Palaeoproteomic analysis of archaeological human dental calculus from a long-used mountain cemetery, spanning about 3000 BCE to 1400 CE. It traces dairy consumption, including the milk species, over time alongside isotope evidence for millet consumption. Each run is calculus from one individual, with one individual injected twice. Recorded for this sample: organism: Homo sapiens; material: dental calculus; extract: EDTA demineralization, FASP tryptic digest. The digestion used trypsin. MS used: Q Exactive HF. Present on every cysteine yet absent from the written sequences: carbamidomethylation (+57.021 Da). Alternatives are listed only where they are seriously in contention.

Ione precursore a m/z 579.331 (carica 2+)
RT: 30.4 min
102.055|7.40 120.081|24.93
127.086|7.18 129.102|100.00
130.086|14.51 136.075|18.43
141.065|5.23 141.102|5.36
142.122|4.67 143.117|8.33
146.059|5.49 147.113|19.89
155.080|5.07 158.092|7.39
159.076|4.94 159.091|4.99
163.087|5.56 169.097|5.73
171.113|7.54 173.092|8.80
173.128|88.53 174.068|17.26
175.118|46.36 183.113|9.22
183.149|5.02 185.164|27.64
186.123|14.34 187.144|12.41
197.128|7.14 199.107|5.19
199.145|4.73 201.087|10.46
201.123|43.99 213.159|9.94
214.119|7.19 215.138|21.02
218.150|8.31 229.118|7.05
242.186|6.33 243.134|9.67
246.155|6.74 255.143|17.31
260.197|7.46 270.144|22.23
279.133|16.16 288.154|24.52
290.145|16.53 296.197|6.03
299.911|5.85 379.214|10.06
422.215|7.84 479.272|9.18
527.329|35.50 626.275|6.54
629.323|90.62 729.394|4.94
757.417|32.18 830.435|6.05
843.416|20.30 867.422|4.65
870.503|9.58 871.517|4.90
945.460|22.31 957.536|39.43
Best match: SISIKPLEDR
Match confidence: near certain, 99%
Competing matches: none close
Matched intensity: 47% | Cleavages seen: 6 of 9 | Precursor neutral mass: 1156.647 Da | Stretches of unproven order: S1-I2, P6-E8
Matched peaks:
102.055|7.40(Imm-E) 120.081|24.93(?)
127.086|7.18(?) 129.102|100.00(?)
130.086|14.51(?) 136.075|18.43(?)
141.065|5.23(?) 141.102|5.36(?)
142.122|4.67(?) 143.117|8.33(?)
146.059|5.49(?) 147.113|19.89(?)
155.080|5.07(?) 158.092|7.39(y1-NH3)
159.076|4.94(?) 159.091|4.99(?)
163.087|5.56(?) 169.097|5.73(?)
171.113|7.54(?) 173.092|8.80(?)
173.128|88.53(a2) 174.068|17.26(?)
175.118|46.36(y1) 183.113|9.22(b2-H2O)
183.149|5.02(?) 185.164|27.64(?)
186.123|14.34(?) 187.144|12.41(?)
197.128|7.14(?) 199.107|5.19(?)
199.145|4.73(?) 201.087|10.46(?)
201.123|43.99(b2) 213.159|9.94(?)
214.119|7.19(?) 215.138|21.02(int. LE-CO)
218.150|8.31(?) 229.118|7.05(?)
242.186|6.33(int. IK) 243.134|9.67(int. LE)
246.155|6.74(?) 255.143|17.31(?)
260.197|7.46(?) 270.144|22.23(b3-H2O)
279.133|16.16(?) 288.154|24.52(b3)
290.145|16.53(y2) 296.197|6.03(?)
299.911|5.85(?) 379.214|10.06(y6 2+)
422.215|7.84(?) 479.272|9.18(y8 2+)
527.329|35.50(?) 626.275|6.54(?)
629.323|90.62(y5) 729.394|4.94(?)
757.417|32.18(y6) 830.435|6.05(?)
843.416|20.30(?) 867.422|4.65(?)
870.503|9.58(y7) 871.517|4.90(?)
945.460|22.31(?) 957.536|39.43(y8)